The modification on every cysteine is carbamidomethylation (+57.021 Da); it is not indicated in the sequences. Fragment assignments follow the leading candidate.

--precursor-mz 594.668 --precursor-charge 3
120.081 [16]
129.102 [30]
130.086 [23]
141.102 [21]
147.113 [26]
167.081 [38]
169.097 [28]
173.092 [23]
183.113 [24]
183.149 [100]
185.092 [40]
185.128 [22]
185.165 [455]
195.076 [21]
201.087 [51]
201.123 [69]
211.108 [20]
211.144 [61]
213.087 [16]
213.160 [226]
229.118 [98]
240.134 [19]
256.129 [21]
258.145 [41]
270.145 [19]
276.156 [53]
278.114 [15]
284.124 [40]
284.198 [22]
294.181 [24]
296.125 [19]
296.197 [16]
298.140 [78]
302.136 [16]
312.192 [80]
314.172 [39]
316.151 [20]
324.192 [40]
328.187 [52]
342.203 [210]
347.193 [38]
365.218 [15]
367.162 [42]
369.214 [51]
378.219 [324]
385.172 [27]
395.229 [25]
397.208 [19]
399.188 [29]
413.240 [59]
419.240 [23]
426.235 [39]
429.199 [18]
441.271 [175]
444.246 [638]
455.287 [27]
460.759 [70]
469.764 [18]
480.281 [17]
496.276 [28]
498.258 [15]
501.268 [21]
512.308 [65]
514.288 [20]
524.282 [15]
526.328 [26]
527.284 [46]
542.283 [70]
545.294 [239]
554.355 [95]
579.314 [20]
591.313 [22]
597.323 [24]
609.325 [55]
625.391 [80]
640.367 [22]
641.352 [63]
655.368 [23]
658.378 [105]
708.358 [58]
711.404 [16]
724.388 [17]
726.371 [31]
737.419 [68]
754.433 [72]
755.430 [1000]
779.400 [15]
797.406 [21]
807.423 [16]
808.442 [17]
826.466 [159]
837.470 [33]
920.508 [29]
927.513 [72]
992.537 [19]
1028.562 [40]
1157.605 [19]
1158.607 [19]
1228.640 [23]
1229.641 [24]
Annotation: {"147.113": "y(1)", "276.156": "y(2)", "347.193": "y(3)", "444.246": "y(4)", "545.294": "y(5)", "658.378": "y(6)", "755.430": "y(7)", "378.219": "y(7)^2", "826.466": "y(8)", "927.513": "y(9)", "1028.562": "y(10)", "1157.605": "y(11)", "1228.640": "y(12)", "213.160": "b(2)", "342.203": "b(3)", "441.271": "b(4)", "554.355": "b(5)", "625.391": "b(6)", "754.433": "b(7)", "129.102": "y(1)-H2O", "130.086": "y(1)-NH3", "258.145": "y(2)-H2O", "426.235": "y(4)-H2O", "527.284": "y(5)-H2O", "640.367": "y(6)-H2O", "641.352": "y(6)-NH3", "737.419": "y(7)-H2O", "369.214": "y(7)-H2O^2", "324.192": "b(3)-H2O", "837.470": "b(8)-H2O", "185.165": "a(2)", "141.102": "AP-CO internal", "169.097": "AP internal", "173.092": "TA internal", "183.149": "PL-CO internal", "185.128": "IA internal", "201.087": "AE internal", "201.123": "VE-CO internal", "211.108": "VE-H2O internal", "211.144": "PL internal", "229.118": "VE internal", "270.145": "TAP internal", "284.124": "AET-H2O internal", "284.198": "VIA internal", "294.181": "PLT-H2O internal", "298.140": "PAE internal", "302.136": "AET internal", "312.192": "PLT internal", "314.172": "IAE internal", "328.187": "VEV internal", "399.188": "TPAE internal", "413.240": "EVIA internal", "480.281": "PLTPA internal", "609.325": "PLTPAE internal", "1158.607": "y(11) iso1", "1229.641": "y(12) iso1"}
Top hit: IVEVIAETTAPLTPAEK, probability 99%
Modifications: none; Calculated mass: 1780.9822 Da; Share of listed intensity explained: 83%; Backbone bonds with an ion: 15 of 16; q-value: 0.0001; Residues the ladder does not order: I1-V2

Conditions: Organism: Lathyrus oleraceus. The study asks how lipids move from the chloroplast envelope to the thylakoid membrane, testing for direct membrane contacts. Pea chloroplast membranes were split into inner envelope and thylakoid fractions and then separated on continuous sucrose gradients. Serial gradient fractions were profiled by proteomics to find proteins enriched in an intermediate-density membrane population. Experimental condition: material: chloroplast membrane fraction; extract: sucrose gradient membrane fraction, in-gel tryptic digest. The sample was digested using trypsin. Spectrometer: Orbitrap Eclipse.